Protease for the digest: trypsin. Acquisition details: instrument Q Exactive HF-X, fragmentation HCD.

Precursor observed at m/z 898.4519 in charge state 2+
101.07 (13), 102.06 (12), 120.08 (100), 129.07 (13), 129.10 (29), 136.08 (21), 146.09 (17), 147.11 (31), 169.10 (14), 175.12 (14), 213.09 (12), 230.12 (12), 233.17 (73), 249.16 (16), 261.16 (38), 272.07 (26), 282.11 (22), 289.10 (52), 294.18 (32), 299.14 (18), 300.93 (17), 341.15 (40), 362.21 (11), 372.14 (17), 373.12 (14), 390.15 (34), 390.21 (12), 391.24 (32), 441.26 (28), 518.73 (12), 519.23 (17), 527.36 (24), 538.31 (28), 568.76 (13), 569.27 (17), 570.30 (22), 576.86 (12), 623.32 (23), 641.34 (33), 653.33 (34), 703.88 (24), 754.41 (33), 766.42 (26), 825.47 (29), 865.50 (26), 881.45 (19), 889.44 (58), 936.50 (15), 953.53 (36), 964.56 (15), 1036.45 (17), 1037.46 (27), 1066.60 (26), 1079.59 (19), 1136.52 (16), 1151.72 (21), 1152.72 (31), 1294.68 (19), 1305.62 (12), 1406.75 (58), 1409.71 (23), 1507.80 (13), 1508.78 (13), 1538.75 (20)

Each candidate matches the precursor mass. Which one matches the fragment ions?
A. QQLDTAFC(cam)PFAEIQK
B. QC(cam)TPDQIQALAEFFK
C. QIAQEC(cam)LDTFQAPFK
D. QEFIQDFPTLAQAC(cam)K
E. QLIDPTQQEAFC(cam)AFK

Final answer: B, QC(cam)TPDQIQALAEFFK.

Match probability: 99%
Peak identities:
147.11,y(1)
294.18,y(2)
441.26,y(3)
570.30,y(4)
641.34,y(5)
825.47,y(7)
953.53,y(8)
1066.60,y(9)
1406.75,y(12)
703.88,y(12)^2+
1507.80,y(13)
289.10,b(2)
390.15,b(3)
129.10,y(1)-H2O
623.32,y(5)-H2O
936.50,y(8)-NH3
272.07,b(2)-NH3
372.14,b(3)-H2O
373.12,b(3)-NH3
101.07,a(1)
889.44,precursor-H2O^2+
213.09,internal-PD
341.15,internal-PDQ
653.33,internal-PDQIQA
102.06,imm. E
120.08,imm. F